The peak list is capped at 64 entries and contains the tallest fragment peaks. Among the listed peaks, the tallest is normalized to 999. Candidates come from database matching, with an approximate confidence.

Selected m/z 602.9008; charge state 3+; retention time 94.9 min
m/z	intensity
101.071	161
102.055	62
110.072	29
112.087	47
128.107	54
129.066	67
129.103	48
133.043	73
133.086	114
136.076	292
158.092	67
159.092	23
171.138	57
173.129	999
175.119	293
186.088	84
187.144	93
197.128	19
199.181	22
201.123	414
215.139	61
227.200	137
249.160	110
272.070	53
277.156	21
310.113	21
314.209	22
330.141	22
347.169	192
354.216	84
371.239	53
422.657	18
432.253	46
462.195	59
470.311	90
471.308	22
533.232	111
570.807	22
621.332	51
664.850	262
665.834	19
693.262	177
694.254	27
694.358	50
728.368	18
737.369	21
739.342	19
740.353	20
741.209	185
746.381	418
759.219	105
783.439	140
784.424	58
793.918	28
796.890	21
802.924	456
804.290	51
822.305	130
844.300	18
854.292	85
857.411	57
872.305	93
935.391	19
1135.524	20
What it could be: {"EC[Carbamidomethyl]C[Carbamidomethyl]HGDLLEC[Carbamidomethyl]ADD[Carbamidomethyl]R": "75%"}
Labelled peaks: 175.119 (y1), 347.169 (y2), 741.209 (b6-H2O), 693.262 (y5), 822.305 (y6), 533.232 (y4), 759.219 (b6), 872.305 (b7), 854.292 (b7-H2O), 133.043 (immonium C(cam)), 158.092 (y1-NH3), 102.055 (a1), 462.195 (y3), 272.070 (b2-H2O), 804.290 (y6-H2O), 112.087 (immonium R-NH3), 110.072 (immonium H), 330.141 (y2-NH3), 310.113 (int HGD), 935.391 (y7)

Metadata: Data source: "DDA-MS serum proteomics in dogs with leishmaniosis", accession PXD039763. Sample species: Canis lupus familiaris. The sample: material: serum; extract: SCX elution 100 mM NH4HCO3. The protease used was trypsin. MS instrument: Q Exactive.